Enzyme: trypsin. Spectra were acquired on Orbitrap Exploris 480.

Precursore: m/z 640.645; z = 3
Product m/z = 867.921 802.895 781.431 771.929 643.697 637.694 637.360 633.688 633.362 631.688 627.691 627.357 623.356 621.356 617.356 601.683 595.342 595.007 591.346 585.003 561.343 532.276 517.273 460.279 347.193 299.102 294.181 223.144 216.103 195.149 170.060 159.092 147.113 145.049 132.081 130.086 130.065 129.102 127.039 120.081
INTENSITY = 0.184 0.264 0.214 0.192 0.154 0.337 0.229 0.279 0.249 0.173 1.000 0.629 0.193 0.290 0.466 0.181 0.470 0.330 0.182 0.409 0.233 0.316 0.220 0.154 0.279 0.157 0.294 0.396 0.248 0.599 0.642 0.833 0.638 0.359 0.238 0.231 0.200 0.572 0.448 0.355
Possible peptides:
- WENDEC(cam)AQK(cm)KIIAEK (very low)
- WENDEC(cam)AQKK(cm)IIAEK (very low)
These differ only in where the modification sits.
Peak labels (first sequence):
* 129.10 = y1-H2O
* 130.09 = y1-NH3
* 147.11 = y1
* 159.09 = W immonium
* 347.19 = y3
* 460.28 = y4
* 802.90 = y13(2+)